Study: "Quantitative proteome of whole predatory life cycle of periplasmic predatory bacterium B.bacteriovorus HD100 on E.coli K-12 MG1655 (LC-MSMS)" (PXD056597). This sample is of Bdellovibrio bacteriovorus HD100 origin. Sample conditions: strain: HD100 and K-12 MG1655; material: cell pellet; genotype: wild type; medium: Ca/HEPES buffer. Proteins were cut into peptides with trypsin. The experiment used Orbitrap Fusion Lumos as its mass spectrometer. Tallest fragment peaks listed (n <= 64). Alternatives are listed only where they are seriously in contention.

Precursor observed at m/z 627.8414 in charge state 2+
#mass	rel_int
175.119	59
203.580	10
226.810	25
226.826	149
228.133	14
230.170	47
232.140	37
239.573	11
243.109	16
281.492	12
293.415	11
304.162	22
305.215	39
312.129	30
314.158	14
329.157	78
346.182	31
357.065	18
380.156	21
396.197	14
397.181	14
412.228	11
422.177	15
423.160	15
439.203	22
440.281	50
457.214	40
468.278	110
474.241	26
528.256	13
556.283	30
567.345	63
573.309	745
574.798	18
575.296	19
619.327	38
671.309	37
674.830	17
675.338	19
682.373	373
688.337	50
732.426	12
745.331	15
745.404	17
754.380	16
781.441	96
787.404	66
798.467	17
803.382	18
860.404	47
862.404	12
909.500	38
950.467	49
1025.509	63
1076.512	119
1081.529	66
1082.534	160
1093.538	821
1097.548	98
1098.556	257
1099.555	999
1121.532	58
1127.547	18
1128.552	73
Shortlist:
#1 (tmtpro)-YVDVQNGR (99%)
Elemental formula: C48[13C]7H88N14[15N]2O17
Backbone bonds with an ion: 7 of 7
Observed mass: 1253.668 Da
Stretches of unproven order: none
Fragment assignments: [(175.119, "y1"), (232.140, "y2"), (305.215, "tag ion"), (329.157, "y3-NH3"), (346.182, "y3"), (440.281, "a1"), (457.214, "y4-NH3"), (468.278, "b1"), (474.241, "y4"), (556.283, "y5-NH3"), (567.345, "b2"), (573.309, "y5"), (619.327, "p-NH3++"), (671.309, "y6-NH3"), (682.373, "b3"), (688.337, "y6"), (781.441, "b4"), (787.404, "y7"), (909.500, "b5")]